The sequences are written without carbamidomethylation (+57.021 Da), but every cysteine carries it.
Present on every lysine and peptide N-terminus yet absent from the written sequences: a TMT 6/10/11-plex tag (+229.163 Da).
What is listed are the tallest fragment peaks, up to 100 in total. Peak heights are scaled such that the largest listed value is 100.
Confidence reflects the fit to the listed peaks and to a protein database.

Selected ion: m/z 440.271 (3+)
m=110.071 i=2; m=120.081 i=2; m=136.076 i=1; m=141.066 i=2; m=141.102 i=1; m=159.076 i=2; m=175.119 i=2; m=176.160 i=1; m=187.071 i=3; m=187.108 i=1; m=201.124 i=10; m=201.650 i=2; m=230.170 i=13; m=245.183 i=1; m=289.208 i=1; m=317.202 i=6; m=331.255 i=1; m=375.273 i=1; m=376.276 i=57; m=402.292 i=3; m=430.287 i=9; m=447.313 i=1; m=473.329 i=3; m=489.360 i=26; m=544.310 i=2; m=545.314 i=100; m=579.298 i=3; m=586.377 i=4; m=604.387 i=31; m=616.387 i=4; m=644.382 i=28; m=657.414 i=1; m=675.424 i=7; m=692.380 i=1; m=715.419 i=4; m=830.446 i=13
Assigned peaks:
- 159.076: internal AD-CO
- 187.071: internal AD
- 230.170: whole tag
- 245.183: y2(2+)
- 289.208: a1
- 317.202: b1
- 376.276: y1
- 402.292: a2
- 430.287: b2
- 489.360: y2
- 545.314: b3
- 586.377: y3-H2O
- 604.387: y3
- 616.387: a4
- 644.382: b4
- 657.414: y4-H2O
- 675.424: y4
- 715.419: b5
- 830.446: b6
Candidate peptides:
  SIDVADLK: confident
PTMs: only the fixed ones | Explained intensity: 90% | Taxon: Synechococcus elongatus | Measured neutral mass: 1317.791 Da

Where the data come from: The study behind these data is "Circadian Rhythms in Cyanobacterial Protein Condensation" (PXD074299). The analysed material came from Synechococcus elongatus PCC 7942 = FACHB-805. Sample conditions: strain: PCC 7942; time: dawn; extract: soluble supernatant fraction. Proteins were subjected to digestion with trypsin. The measurements used Orbitrap Fusion Lumos as the mass spectrometer and HCD for fragmentation.